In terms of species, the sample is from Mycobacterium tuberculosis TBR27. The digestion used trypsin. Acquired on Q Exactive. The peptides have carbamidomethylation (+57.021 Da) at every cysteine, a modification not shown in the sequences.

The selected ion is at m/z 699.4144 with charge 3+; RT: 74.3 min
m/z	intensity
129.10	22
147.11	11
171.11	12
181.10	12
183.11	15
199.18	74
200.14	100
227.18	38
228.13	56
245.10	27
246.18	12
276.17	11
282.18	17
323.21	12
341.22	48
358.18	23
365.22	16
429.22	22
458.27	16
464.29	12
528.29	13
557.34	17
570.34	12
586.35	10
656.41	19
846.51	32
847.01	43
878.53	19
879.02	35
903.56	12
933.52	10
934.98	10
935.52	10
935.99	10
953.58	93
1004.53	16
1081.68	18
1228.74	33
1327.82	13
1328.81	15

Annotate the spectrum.
y4 458.27
y5 557.34
y6 656.41
y9 953.58
y10 1081.68
y11 1228.74
y12 1327.82
b2 228.13
b3 341.22
b3-H2O 323.21
a2 200.14
internal AV 171.11
internal LL-CO 199.18
internal LL 227.18
internal PM[Oxidation] 245.10
internal FK 276.17
internal LPM[Oxidation] 358.18
internal PM[Oxidation]LA 429.22
internal PM[Oxidation]LAV 528.29
y12 isotope 1328.81

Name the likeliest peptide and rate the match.
1. NLLPM[Oxidation]LAVFKPTVVVSVPR, probability 99%

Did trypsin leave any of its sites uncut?
Count: 0.